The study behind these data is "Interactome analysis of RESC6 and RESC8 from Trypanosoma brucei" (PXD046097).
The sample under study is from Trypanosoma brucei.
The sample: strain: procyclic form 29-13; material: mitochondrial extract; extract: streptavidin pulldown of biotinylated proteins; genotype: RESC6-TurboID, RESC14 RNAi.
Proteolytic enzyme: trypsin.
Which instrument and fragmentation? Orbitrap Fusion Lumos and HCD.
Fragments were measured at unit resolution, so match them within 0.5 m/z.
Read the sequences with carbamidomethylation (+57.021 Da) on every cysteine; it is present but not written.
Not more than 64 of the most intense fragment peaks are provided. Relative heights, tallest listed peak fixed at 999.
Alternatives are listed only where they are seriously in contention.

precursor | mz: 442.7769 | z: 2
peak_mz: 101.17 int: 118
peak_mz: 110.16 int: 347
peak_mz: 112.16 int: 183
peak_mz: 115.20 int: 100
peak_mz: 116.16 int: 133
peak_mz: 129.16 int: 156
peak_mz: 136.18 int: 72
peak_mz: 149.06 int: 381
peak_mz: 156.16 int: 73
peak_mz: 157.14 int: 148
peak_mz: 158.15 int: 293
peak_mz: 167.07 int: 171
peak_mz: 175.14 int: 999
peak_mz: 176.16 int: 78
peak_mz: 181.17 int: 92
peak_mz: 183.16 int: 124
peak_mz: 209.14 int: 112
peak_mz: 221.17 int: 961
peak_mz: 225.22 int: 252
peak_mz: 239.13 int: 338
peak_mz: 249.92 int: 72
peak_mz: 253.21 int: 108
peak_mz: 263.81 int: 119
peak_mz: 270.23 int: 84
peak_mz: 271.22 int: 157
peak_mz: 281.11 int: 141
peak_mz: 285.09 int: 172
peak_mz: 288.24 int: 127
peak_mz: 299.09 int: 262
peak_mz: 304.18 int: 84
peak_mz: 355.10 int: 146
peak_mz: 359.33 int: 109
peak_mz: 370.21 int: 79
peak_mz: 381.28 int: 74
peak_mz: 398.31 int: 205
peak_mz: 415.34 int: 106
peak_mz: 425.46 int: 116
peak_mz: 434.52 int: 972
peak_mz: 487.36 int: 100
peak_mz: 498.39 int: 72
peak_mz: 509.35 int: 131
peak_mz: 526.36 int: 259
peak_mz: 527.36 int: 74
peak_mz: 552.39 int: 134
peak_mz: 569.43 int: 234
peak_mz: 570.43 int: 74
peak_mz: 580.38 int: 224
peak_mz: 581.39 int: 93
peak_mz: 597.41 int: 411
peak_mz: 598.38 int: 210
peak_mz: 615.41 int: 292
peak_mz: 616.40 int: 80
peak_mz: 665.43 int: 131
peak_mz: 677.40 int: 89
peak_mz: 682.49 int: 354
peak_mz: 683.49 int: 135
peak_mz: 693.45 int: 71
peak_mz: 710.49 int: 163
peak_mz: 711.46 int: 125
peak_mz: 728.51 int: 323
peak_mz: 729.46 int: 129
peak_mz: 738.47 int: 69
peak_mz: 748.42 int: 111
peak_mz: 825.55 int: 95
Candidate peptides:
* RLQQALR 99%
Modifications: none
Elemental formula: C37H69N15O10
Calculated monoisotopic mass: 883.5352 Da
Backbone bonds with an ion: 6 of 6
Organism: Trypanosoma brucei
Observed mass: 883.539 Da
Order not shown by the fragments: none
Identified fragments: {"a1": 129.16, "y1-H2O": 157.14, "y1-NH3": 158.15, "y1": 175.14, "b2-NH3": 253.21, "b2": 270.23, "y2-NH3": 271.22, "y2": 288.24, "y3": 359.33, "a3": 370.21, "b3-NH3": 381.28, "b3": 398.31, "y4": 487.36, "a4": 498.39, "b4-NH3": 509.35, "b4": 526.36, "b4 isotope": 527.36, "a5": 569.43, "b5-NH3": 580.38, "b5-NH3 isotope": 581.39, "b5": 597.41, "y5": 615.41, "y5 isotope": 616.40, "b6-NH3": 693.45, "b6": 710.49, "y6": 728.51, "y6 isotope": 729.46}